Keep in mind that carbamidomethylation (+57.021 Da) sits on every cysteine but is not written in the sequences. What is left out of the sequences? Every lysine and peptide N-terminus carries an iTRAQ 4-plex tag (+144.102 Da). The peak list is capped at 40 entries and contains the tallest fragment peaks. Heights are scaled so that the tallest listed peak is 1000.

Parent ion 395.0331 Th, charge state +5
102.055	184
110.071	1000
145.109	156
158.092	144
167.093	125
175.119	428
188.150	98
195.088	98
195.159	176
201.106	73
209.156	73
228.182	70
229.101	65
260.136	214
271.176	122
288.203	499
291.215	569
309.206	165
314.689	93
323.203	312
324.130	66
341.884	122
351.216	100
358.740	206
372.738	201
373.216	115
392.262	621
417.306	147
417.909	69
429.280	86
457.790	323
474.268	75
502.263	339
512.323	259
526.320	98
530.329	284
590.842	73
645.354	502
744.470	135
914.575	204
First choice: KPMVLGHEAAGTVTK (99%)
PTMs: only the fixed ones | Molecular formula: C79[13C]9H151N22[15N]3O23S | Calculated monoisotopic mass: 1970.1348 Da | Mass error: -2.9 ppm | Cleavages seen: 10 of 14 | Protein's organism: Mus musculus | Observed mass: 1970.129 Da | Order not fixed by the main ion series: P2-M3, A10-V13
Peak identities:
102.055	184 [Imm-E]
110.071	1000 [Imm-H]
145.109	156 [tag ion]
158.092	144 [none]
167.093	125 [internal-GH-CO]
175.119	428 [none]
188.150	98 [none]
195.088	98 [internal-GH]
195.159	176 [none]
201.106	73 [internal-PM-CO]
209.156	73 [b1++]
228.182	70 [none]
229.101	65 [internal-PM]
260.136	214 [none]
271.176	122 [none]
288.203	499 [none]
291.215	569 [y1+]
309.206	165 [none]
314.689	93 [b3-NH3++]
323.203	312 [b3++]
324.130	66 [internal-GHE]
341.884	122 [none]
351.216	100 [b7+++]
358.740	206 [none]
372.738	201 [b4++]
373.216	115 [none]
392.262	621 [y2+]
417.306	147 [b1+]
417.909	69 [b9+++]
429.280	86 [b5++]
457.790	323 [b6++]
474.268	75 [none]
502.263	339 [none]
512.323	259 [none]
526.320	98 [b7++]
530.329	284 [none]
590.842	73 [b8++]
645.354	502 [none]
744.470	135 [b4+]
914.575	204 [b6+]

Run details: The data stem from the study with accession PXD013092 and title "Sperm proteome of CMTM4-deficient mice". The sample was taken from Mus musculus. Sample details: material: sperm; itraq mix: Cmtm4 knockout and wild type. The digesting enzyme was trypsin. Spectra were acquired on Q Exactive.